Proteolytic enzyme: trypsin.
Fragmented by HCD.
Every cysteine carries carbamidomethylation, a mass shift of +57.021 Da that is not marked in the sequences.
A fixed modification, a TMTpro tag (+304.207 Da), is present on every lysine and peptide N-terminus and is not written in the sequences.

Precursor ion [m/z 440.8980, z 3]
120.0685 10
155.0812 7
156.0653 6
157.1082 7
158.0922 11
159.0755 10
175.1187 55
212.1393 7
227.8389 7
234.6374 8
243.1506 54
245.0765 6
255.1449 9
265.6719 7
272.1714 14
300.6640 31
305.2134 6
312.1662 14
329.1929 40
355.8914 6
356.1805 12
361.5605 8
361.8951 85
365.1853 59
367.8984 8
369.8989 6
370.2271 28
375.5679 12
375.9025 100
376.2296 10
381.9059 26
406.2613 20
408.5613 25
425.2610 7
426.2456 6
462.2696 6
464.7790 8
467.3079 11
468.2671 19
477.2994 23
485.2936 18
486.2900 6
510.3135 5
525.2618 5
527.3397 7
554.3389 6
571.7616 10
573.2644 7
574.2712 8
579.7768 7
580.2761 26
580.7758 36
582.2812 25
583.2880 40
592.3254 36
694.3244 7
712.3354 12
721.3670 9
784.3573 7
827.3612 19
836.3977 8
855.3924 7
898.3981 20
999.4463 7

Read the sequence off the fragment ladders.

The precursor is at m/z 440.8980, its charge is 3+, and its neutral mass is 1319.672 Da.

y ions in order from the C-terminus, measured from water plus a proton (19.018):
y1 175.1187: +156.1009 = R
y2 272.1714: +97.0527 = P
y3 329.1929: +57.0215 = G
y4 485.2936: +156.1007 = R
From the final y ion to the whole peptide (MH+): 835.39 = a stretch of undetermined residues

b series, read from the N-terminus, starting from a proton (1.007):
b1 406.2613: +405.2540 = T with the terminal +304.21
b2 477.2994: +71.0381 = A
b3 592.3254: +115.0260 = D
b4 721.3670: +129.0416 = E
b5 836.3977: +115.0307 = D

The sequence assigned to this spectrum is TADEDRGPR, and its computed mass is 1319.675 Da.

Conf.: near certain, 99%
Interpreted peaks:
| m/z | ion |
|---|---|
| 365.19 | y6^2 |
| 175.12 | y1 |
| 243.15 | y4^2 |
| 583.29 | y5-17 |
| 329.19 | y3 |
| 592.33 | b3 |
| 300.66 | y5^2 |
| 477.30 | b2 |
| 406.26 | b1 |
| 898.40 | y8-17 |
| 468.27 | y4-17 |
| 827.36 | y7-17 |
| 485.29 | y4 |
| 312.17 | y3-17 |
| 272.17 | y2 |
| 356.18 | y6-18^2 |
| 712.34 | y6-17 |
| 158.09 | y1-17 |
| 255.14 | y2-17 |
| 721.37 | b4 |
| 836.40 | b5 |
| 234.64 | y4-17^2 |
| 155.08 | int GP |
| 157.11 | y1-18 |
| 245.08 | int DE |
| 305.21 | intact tag |
| 525.26 | b7^2 |